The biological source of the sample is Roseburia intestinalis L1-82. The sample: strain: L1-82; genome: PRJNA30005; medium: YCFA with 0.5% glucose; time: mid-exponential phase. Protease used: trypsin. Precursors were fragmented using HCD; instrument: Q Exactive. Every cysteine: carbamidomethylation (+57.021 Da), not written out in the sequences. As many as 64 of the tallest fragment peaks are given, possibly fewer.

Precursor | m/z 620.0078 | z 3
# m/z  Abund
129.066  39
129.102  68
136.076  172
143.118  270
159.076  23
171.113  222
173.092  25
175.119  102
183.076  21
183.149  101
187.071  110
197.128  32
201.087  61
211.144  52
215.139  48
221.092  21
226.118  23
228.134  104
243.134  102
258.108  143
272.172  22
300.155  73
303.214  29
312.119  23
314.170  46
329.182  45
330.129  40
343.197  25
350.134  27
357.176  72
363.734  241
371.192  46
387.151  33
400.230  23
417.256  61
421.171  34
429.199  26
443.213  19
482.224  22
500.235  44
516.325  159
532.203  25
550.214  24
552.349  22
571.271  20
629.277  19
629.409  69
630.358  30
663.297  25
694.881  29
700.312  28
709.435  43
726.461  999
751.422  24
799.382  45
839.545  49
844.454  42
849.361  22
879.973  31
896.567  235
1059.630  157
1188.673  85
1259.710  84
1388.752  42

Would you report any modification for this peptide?
No, there is none to report.

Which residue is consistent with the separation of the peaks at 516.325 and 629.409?
Here the gap is 113.084, a match for leucine or isoleucine (L/I) with its residue mass of 113.084.

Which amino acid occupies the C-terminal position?
Arginine, written R.

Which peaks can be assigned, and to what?
175.119  y1 +R
303.214  y2 +K
417.256  y3 +N
516.325  y4 +V
629.409  y5 +I
726.461  y6 +P
363.734  y6^2
839.545  y7 +I
896.567  y8 +G
1059.630  y9 +Y
1188.673  y10 +E
1259.710  y11 +A
630.358  y11^2
1388.752  y12 +E
694.881  y12^2
751.422  y13^2 +I
844.454  y15^2 +GE
879.973  y16^2 +A
171.113  b2 +VA
228.134  b3 +G
357.176  b4 +E
799.382  b8
400.230  y3-NH3
709.435  y6-NH3
143.118  a2
329.182  a4
129.066  AG internal
159.076  GE-CO internal
173.092  EA-CO internal
183.076  EA-H2O internal
183.149  IP-CO internal
187.071  GE internal
201.087  EA internal
211.144  IP internal
215.139  EI-CO internal
221.092  YG internal
243.134  EI internal
258.108  AGE internal
300.155  GEI internal
312.119  EAE-H2O internal
314.170  IEA internal
330.129  EAE internal
350.134  EYG internal
371.192  AGEI internal
421.171  AEYG internal
429.199  GEIE internal
443.213  EIEA internal
552.349  PIVNK internal
136.076  imm. Y

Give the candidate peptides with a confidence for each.
VAGEIEAEYGIPIVNKR
Reliability: 0.99

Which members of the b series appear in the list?
b2, b3, b4 and b8.

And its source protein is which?
UPF0210 protein RIL182_03085 (RIL182_03085, C7GEX7), residues 59 to 75.